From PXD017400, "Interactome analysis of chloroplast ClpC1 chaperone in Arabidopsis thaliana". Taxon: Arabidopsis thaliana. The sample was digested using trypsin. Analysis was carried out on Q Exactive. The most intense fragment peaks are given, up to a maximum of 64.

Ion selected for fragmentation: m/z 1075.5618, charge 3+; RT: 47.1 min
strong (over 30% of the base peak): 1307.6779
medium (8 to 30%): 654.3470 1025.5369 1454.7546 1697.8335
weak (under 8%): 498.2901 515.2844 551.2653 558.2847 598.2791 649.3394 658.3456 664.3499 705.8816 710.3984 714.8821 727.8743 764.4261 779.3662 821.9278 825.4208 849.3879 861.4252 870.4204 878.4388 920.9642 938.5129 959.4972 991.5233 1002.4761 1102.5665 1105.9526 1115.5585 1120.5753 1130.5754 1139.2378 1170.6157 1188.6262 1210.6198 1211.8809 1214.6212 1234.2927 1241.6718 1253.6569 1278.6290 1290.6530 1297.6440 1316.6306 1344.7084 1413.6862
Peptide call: [Carbamidomethyl]-TDKIKDEDIVTLVDQFPGQSIDFFGALR
How sure: 30%
Other candidates: TDK[Carbamidomethyl]IKDEDIVTLVDQFPGQSIDFFGALR (confidence 30%); TD[Carbamidomethyl]KIKDEDIVTLVDQFPGQSIDFFGALR (confidence 5%)
Positional isomers that this scan does not fully resolve.
Observed mass: 3223.664 Da
Ions assigned, taking the likeliest candidate:
* 710.3984 = y6+
* 825.4208 = y7+
* 938.5129 = y8+
* 1025.5369 = y9+
* 1210.6198 = y11+
* 1307.6779 = y12+
* 654.3470 = y12++
* 1454.7546 = y13+
* 727.8743 = y13++
* 1697.8335 = y15+
* 515.2844 = b4+
* 1002.4761 = b8+
* 1115.5585 = b9+
* 558.2847 = b9++
* 1214.6212 = b10+
* 658.3456 = b11++
* 714.8821 = b12++
* 764.4261 = b13++
* 821.9278 = b14++
* 959.4972 = b16++
* 1290.6530 = y12-NH3+
* 870.4204 = b7-NH3+
* 1297.6440 = b11-H2O+
* 649.3394 = b11-H2O++
* 705.8816 = b12-H2O++